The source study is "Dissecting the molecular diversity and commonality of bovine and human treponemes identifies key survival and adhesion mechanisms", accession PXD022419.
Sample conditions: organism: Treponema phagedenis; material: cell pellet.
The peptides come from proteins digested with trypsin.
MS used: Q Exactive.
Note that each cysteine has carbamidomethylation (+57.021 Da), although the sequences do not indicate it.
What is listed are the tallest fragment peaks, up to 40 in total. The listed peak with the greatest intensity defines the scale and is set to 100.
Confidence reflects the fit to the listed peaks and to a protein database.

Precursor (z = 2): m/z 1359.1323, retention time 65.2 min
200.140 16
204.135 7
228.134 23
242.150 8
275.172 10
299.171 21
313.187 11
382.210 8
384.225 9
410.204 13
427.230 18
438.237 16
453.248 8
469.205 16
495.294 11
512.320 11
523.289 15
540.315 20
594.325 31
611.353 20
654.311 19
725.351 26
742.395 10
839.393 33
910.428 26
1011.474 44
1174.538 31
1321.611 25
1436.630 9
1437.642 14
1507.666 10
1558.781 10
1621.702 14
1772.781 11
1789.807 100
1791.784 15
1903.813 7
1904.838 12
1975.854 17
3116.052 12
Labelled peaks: a2 200.140, y2 204.135, b2 228.134, int(AGL) 242.150, y3 275.172, b3 299.171, int(IAAG) 313.187, b5-NH3 410.204, b5 427.230, y4 438.237, int(PANAD) 469.205, a6 512.320, b6-NH3 523.289, b6 540.315, b7-NH3 594.325, b7 611.353, y6 654.311, y7 725.351, b8 742.395, y8 839.393, y9 910.428, y10 1011.474, y11 1174.538, y12 1321.611, y13 1436.630, y13 13C 1437.642, y14 1507.666, y15 1621.702, y17-NH3 1772.781, y17 1789.807, y18 1904.838, y19 1975.854
Rank 1: NIAAGLAMADPANADFYTANASEYAGK (99%)
Molecular formula: C118H177N31O41S
Theoretical neutral mass: 2716.2439 Da
Share of listed intensity explained: 89%
Cleavages seen: 21 of 26
Protein match: ABC transporter substrate-binding protein (FUT82_09415, A0A0B7GXI0)
Position in protein: 159-185
Measured neutral mass: 2716.250 Da